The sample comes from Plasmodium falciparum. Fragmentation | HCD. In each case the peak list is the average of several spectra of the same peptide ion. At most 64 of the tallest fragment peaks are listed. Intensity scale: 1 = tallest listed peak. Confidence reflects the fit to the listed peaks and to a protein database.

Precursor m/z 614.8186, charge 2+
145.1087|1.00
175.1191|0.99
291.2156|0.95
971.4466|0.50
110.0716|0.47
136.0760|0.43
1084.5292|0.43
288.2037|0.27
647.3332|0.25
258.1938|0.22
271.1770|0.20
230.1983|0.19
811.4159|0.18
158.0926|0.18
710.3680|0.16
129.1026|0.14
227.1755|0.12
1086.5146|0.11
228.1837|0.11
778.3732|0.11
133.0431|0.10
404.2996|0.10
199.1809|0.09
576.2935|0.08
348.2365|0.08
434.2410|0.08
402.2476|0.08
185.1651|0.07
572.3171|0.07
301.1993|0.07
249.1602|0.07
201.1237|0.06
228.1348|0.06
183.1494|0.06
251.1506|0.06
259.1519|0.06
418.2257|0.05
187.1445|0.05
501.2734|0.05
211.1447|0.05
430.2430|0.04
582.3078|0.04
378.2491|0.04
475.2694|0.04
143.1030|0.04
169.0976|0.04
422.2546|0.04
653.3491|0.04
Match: (+144.10)-IC(+57.02)TGAMYLR
P(correct): 99%
Monoisotopic mass: 1227.6226 Da | Intensity explained: 58% | Backbone bonds with an ion: 8 of 8 | Order taken from the database: none
Ions assigned:
175.1191 → y1
288.2037 → y2
582.3078 → y4
653.3491 → y5
710.3680 → y6
811.4159 → y7
971.4466 → y8
258.1938 → b1
418.2257 → b2
576.2935 → b4
647.3332 → b5
778.3732 → b6
158.0926 → y1-17
271.1770 → y2-17
434.2410 → y3-17
230.1983 → a1
133.0431 → Imm-C(cam)
136.0760 → Imm-Y
145.1087 → intact tag